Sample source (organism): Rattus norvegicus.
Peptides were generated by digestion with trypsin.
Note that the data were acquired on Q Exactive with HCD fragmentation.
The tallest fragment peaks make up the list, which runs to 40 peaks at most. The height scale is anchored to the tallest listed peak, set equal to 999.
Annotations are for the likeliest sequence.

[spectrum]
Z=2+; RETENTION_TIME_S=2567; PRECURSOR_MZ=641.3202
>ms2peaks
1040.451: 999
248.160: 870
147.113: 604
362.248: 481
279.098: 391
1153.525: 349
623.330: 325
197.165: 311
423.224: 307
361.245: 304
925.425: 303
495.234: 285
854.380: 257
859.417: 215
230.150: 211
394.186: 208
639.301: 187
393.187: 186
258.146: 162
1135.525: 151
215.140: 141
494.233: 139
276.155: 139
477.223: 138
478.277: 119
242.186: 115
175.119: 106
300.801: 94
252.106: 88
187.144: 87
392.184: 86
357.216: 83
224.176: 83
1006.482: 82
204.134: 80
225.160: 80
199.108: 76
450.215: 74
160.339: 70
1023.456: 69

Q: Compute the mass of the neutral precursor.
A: 1280.626 Da, the result of (m/z minus 1.00728) times 2.

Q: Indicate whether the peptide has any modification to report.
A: The answer is no.

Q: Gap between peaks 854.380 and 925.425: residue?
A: Subtraction gives 71.045, which matches the residue mass of alanine (A) (71.037).

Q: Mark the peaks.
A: 147.113 y1; 276.155 y2; 423.224 y3; 639.301 y5; 854.380 y7; 925.425 y8; 1040.451 y9; 242.186 b2; 357.216 b3; 258.146 b5++; 859.417 b8; 1006.482 b9; 1135.525 b10; 224.176 b2-H2O; 225.160 b2-NH3; 495.234 b9-NH3++

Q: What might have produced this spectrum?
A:
  KIDASQTDFEK [near certain]

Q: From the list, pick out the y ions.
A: y1, y2, y3, y5, y7, y8 and y9.

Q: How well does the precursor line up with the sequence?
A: The m/z should be 641.3197 in theory, so the error is +0.8 ppm.

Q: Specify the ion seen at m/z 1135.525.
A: m/z 1135.525 corresponds to b10, i.e. the first 10 residues (KIDASQTDFE), charge 1+.